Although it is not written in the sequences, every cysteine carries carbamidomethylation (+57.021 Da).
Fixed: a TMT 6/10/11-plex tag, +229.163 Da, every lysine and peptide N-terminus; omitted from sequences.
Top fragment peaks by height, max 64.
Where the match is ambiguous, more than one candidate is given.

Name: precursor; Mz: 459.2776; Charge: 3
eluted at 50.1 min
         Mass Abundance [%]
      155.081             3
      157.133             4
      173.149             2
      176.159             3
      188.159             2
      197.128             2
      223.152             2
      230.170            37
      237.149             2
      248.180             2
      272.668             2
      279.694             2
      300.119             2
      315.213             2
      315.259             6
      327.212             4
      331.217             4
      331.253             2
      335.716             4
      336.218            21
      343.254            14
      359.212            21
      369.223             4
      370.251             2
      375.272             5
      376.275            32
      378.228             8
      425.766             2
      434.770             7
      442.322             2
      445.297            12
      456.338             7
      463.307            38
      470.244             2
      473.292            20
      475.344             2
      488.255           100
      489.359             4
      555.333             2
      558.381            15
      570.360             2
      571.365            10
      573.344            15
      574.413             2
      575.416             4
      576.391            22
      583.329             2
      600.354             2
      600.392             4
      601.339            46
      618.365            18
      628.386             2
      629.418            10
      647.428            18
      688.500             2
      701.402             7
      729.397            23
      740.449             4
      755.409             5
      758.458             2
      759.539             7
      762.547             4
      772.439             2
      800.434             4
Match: EELQALSK, probability 0.99
Formula: C55[13C]8H108N12[15N]2O19
Monoisotopic mass: 1374.8124 Da
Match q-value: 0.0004
Measured neutral mass: 1374.811 Da
Ion assignments:
223.152: y2-H2O++
230.170: intact tag
279.694: y3-H2O++
315.213: y4-H2O++
331.217: a1+
359.212: b1+
376.275: y1+
445.297: y2-H2O+
463.307: y2+
470.244: b2-H2O+
488.255: b2+
558.381: y3-H2O+
573.344: a3+
576.391: y3+
583.329: b3-H2O+
601.339: b3+
629.418: y4-H2O+
647.428: y4+
701.402: a4+
729.397: b4+
758.458: y5-NH3+
772.439: a5+
800.434: b5+

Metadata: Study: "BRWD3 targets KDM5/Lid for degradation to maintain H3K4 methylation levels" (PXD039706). Species of origin: Drosophila melanogaster. Conditions of this sample: material: embryos; time: 18-24 h after egg laying; extract: anti-HA immunoprecipitation; mixed conditions: BRWD3-HA IP and Oregon-R control IP, 3 replicates each. Proteins were cut into peptides with trypsin. Instrument: Orbitrap Fusion (fragmentation by HCD).